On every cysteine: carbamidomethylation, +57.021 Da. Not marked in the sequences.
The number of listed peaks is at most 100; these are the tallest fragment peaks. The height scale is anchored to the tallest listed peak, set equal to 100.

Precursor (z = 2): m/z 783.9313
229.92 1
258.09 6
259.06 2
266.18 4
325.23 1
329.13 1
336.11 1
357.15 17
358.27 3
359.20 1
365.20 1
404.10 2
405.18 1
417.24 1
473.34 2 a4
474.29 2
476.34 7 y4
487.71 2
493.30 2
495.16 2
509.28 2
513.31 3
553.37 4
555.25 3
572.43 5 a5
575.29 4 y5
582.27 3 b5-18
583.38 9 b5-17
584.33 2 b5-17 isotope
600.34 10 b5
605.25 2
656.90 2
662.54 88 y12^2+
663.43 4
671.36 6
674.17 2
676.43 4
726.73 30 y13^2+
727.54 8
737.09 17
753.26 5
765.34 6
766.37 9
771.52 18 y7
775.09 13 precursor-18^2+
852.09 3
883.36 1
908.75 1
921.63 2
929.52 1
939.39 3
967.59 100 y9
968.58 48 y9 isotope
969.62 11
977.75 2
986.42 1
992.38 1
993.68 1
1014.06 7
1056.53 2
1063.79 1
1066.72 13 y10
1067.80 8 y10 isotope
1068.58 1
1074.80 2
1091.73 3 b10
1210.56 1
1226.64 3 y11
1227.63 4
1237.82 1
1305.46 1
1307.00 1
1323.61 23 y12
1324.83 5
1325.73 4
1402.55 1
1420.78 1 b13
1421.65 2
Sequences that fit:
1. DKPCVPVPVVSLEK (99%)
PTMs: only the fixed ones; Elemental formula: C70H119N17O21S; Theoretical neutral mass: 1565.8487 Da; Precursor error: -0.4 ppm; Bond coverage: 9 of 13; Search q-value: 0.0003; Source protein: Ataxin-7-like protein 1 (ATXN7L1, Q9ULK2); Residues whose order the peaks leave open: P6-V7, P8-V9, S11-E13

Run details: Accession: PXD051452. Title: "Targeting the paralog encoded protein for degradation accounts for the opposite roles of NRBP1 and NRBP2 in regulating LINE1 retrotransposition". The sample analysed here came from Homo sapiens. Sample conditions: strain: MCF-7; material: cells; extract: immunoprecipitate, in-gel trypsin digest. Digestion: trypsin. Fragment tolerance: 0.5 m/z.